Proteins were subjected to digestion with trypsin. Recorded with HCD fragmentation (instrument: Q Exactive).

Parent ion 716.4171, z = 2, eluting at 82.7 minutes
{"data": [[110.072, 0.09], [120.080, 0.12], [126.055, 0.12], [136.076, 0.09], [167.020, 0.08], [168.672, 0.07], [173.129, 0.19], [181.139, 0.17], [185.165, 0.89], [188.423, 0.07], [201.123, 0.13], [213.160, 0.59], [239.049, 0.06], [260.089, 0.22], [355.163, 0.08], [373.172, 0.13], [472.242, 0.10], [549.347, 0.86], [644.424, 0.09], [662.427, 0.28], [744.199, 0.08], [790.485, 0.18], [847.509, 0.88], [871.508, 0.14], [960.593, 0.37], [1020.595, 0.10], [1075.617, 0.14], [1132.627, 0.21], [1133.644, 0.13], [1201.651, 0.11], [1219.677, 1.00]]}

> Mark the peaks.
181.139,y1
549.347,y5
662.427,y6
790.485,y7
847.509,y8
960.593,y9
1075.617,y10
1132.627,y11
1219.677,y12
213.160,b2
472.242,b5
644.424,y6-H2O
1201.651,y12-H2O
185.165,a2
173.129,int. LS-CO
201.123,int. LS
260.089,int. SGD
373.172,int. LSGD

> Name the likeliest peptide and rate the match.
{"VLSGDLGQLPTGIR(+6)": 0.99}